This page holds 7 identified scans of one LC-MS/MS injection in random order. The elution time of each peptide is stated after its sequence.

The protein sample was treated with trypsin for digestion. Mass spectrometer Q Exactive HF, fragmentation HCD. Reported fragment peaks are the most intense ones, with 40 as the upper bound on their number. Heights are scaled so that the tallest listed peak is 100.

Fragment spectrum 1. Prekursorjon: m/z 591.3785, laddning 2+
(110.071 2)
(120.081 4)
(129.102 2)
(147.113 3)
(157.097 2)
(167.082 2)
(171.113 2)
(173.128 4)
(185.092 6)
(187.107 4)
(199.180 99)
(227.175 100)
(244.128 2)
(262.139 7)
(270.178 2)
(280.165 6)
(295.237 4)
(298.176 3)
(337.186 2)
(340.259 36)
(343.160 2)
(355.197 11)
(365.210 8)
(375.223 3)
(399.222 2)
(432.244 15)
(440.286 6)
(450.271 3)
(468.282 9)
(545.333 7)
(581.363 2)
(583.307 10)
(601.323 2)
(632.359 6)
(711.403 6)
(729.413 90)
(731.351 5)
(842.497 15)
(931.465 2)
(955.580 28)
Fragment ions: {"147.113": "y1", "262.139": "y2", "375.223": "y3", "432.244": "y4", "545.333": "y5", "632.359": "y6", "729.413": "y7", "365.210": "y7 2+", "842.497": "y8", "955.580": "y9", "227.175": "b2", "340.259": "b3", "129.102": "y1-H2O", "244.128": "y2-H2O", "711.403": "y7-H2O", "199.180": "a2", "157.097": "int PS-CO", "167.082": "int PS-H2O", "171.113": "int IG", "185.092": "int PS", "280.165": "int IPS-H2O", "298.176": "int IPS", "355.197": "int PSIG", "399.222": "int IGID", "468.282": "int PSIGI", "583.307": "int PSIGID"}
Best candidate: IILIPSIGIDK
Confidence: 0.99
Elution time: 49.2 minutes

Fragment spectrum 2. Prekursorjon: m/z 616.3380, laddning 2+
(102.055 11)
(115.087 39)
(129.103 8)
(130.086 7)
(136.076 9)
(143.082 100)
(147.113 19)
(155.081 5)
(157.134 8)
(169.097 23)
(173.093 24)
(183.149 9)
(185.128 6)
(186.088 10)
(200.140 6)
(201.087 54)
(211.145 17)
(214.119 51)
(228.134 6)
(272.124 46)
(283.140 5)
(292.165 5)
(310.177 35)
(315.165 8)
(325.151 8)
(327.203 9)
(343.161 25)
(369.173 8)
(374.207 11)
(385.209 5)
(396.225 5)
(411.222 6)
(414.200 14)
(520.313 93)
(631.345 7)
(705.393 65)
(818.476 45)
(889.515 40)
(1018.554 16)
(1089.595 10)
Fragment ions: {"147.113": "y1", "310.177": "y2", "520.313": "y4", "705.393": "y6", "818.476": "y7", "889.515": "y8", "1018.554": "y9", "1089.595": "y10", "143.082": "b2", "214.119": "b3", "343.161": "b4", "414.200": "b5", "129.103": "y1-H2O", "130.086": "y1-NH3", "292.165": "y2-H2O", "631.345": "y5-NH3", "325.151": "b4-H2O", "115.087": "a2", "315.165": "a4", "157.134": "int AL-CO", "173.093": "int AE-CO", "183.149": "int PL-CO", "185.128": "int AL", "186.088": "int GQ", "201.087": "int AE", "211.145": "int PL", "272.124": "int AAE", "283.140": "int GQP", "374.207": "int PLY", "385.209": "int AEAL", "396.225": "int LGQP", "102.055": "immonium E", "136.076": "immonium Y"}
Best candidate: AAAEALGQPLYK
Confidence: 0.99
Elution time: 28.3 minutes

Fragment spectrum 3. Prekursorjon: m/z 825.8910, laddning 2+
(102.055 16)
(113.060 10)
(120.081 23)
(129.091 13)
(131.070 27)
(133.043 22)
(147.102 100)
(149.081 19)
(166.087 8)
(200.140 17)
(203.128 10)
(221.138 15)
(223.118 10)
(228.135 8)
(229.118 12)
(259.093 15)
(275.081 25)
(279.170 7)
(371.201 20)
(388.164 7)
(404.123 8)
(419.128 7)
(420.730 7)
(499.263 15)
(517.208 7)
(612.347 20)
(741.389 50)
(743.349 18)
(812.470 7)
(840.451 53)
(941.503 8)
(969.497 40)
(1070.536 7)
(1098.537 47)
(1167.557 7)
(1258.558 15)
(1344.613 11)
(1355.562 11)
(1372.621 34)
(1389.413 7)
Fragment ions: {"166.087": "y1", "279.170": "y2", "371.201": "b3", "499.263": "b4", "612.347": "b5", "741.389": "b6", "840.451": "b7", "420.730": "b7 2+", "969.497": "b8", "1098.537": "b9", "1258.558": "b10", "1372.621": "b11", "743.349": "b12 2+", "1355.562": "b11-NH3", "941.503": "a8", "1344.613": "a11", "200.140": "int NL-CO", "228.135": "int NL", "229.118": "int EV", "259.093": "int EE", "275.081": "int C[Carbamidomethyl]N", "388.164": "int C[Carbamidomethyl]NL", "404.123": "int EC[Carbamidomethyl]N", "517.208": "int EC[Carbamidomethyl]NL", "102.055": "immonium E", "120.081": "immonium F", "133.043": "immonium C(cam)"}
Best candidate: RVDQIEVEEC[Carbamidomethyl]NLF
Confidence: 0.99
Elution time: 45.0 minutes

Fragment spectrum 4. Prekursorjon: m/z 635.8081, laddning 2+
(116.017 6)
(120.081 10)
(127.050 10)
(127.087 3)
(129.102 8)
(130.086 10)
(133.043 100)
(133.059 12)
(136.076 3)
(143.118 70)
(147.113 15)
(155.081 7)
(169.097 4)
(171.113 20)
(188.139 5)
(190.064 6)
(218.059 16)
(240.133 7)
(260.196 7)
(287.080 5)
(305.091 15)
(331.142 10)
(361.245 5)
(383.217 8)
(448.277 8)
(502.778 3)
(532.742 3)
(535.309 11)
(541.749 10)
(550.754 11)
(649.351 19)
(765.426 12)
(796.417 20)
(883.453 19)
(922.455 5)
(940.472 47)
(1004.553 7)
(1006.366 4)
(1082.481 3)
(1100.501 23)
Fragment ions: {"147.113": "y1", "260.196": "y2", "361.245": "y3", "448.277": "y4", "535.309": "y5", "649.351": "y6", "796.417": "y7", "883.453": "y8", "940.472": "y9", "1100.501": "y10", "550.754": "y10 2+", "171.113": "b2", "331.142": "b3", "129.102": "y1-H2O", "130.086": "y1-NH3", "922.455": "y9-H2O", "1082.481": "y10-H2O", "541.749": "y10-H2O 2+", "143.118": "a2", "190.064": "int C[Carbamidomethyl]G-CO", "218.059": "int C[Carbamidomethyl]G", "287.080": "int C[Carbamidomethyl]GS-H2O", "305.091": "int C[Carbamidomethyl]GS", "120.081": "immonium F", "133.043": "immonium C(cam)"}
Best candidate: GLC[Carbamidomethyl]GSFNSSTLK
Confidence: 0.99
Elution time: 28.3 minutes

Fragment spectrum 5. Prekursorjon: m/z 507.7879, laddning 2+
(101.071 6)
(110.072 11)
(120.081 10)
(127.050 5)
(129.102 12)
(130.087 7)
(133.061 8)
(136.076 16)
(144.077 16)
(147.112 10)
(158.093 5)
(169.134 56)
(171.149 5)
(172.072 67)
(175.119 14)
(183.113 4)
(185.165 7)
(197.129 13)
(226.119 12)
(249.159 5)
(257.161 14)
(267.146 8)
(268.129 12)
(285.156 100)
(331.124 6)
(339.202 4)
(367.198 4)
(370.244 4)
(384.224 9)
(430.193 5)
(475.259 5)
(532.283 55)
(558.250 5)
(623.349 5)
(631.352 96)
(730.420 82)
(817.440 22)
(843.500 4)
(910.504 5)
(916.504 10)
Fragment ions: {"175.119": "y1", "475.259": "y4", "532.283": "y5", "631.352": "y6", "730.420": "y7", "843.500": "y8", "172.072": "b2", "285.156": "b3", "384.224": "b4", "158.093": "y1-NH3", "267.146": "b3-H2O", "268.129": "b3-NH3", "367.198": "b4-NH3", "623.349": "b7-H2O", "144.077": "a2", "257.161": "a3", "101.071": "immonium Q"}
Best candidate: NGLVVGTQAR
Confidence: 0.99
Elution time: 17.8 minutes

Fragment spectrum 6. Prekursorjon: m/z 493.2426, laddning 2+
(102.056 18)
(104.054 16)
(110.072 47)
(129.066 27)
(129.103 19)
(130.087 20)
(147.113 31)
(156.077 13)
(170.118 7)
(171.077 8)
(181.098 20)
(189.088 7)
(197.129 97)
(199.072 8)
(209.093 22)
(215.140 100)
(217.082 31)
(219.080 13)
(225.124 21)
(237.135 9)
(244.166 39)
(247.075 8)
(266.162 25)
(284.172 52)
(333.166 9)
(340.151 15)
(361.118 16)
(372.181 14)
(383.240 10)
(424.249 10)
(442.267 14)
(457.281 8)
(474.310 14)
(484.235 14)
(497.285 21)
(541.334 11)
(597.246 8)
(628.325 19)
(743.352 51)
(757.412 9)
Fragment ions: {"147.113": "y1", "284.172": "y2", "383.240": "y3", "497.285": "y4", "628.325": "y5", "743.352": "y6", "372.181": "y6 2+", "129.103": "y1-H2O", "130.087": "y1-NH3", "266.162": "y2-H2O", "225.124": "b2-H2O", "340.151": "b3-H2O", "102.056": "a1", "215.140": "a2", "484.235": "precursor-H2O 2+", "219.080": "int DM-CO", "237.135": "int VH", "247.075": "int DM", "361.118": "int DMN", "104.054": "immonium M", "110.072": "immonium H"}
Best candidate: EIDMNVHK
Confidence: 0.99
Elution time: 14.3 minutes

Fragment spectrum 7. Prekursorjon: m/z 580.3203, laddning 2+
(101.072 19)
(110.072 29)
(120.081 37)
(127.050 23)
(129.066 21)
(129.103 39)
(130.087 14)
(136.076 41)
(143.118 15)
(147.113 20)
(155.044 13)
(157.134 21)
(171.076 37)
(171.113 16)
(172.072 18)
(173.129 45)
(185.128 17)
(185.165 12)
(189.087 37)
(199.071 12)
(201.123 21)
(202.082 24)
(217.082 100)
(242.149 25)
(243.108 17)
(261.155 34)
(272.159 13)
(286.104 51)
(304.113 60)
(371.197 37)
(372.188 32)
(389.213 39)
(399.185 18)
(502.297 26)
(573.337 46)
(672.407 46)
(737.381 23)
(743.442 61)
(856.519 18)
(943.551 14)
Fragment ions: {"147.113": "y1", "261.155": "y2", "389.213": "y3", "502.297": "y4", "573.337": "y5", "672.407": "y6", "743.442": "y7", "856.519": "y8", "943.551": "y9", "217.082": "b2", "304.113": "b3", "129.103": "y1-H2O", "130.087": "y1-NH3", "372.188": "y3-NH3", "199.071": "b2-H2O", "286.104": "b3-H2O", "399.185": "b4-H2O", "189.087": "a2", "143.118": "int AV-CO", "157.134": "int LA-CO", "171.113": "int AV", "173.129": "int SL-CO", "185.128": "int LA", "201.123": "int SL", "242.149": "int IQ", "243.108": "int QN", "272.159": "int SLA", "101.072": "immonium Q"}
Best candidate: TDSLAVAIQNK
Confidence: 0.99
Elution time: 26.8 minutes